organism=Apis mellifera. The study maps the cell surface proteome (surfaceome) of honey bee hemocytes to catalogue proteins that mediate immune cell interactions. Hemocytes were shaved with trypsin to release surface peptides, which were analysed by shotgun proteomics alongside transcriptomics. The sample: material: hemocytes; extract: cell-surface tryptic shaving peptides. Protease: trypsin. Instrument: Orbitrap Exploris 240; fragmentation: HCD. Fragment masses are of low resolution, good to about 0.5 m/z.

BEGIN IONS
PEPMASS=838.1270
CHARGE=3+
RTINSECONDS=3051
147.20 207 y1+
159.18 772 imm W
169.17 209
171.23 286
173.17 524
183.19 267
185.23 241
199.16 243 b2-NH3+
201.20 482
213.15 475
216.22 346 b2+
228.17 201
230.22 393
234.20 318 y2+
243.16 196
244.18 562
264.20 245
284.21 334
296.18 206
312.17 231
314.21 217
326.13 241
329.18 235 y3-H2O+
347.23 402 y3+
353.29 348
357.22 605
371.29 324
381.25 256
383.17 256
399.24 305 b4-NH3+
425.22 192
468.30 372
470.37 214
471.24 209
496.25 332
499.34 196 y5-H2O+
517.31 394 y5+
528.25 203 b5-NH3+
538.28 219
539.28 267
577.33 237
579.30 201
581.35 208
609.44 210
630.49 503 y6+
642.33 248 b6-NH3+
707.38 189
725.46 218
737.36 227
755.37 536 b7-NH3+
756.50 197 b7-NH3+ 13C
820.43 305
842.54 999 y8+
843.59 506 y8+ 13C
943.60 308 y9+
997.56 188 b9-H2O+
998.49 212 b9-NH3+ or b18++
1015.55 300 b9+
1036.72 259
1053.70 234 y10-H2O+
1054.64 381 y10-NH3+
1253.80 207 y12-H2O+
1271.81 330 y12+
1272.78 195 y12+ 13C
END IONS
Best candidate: QSSLENIWGLISIQTPDLGLLSK (99%)
PTMs: none; Explained intensity: 45%; Cleavages seen: 10 of 22; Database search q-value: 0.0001; Source protein: Apolipophorins (LOC408961, A0A7M7SQ18); Location: 2750-2772; Protein's organism: Apis mellifera; Neutral mass: 2511.359 Da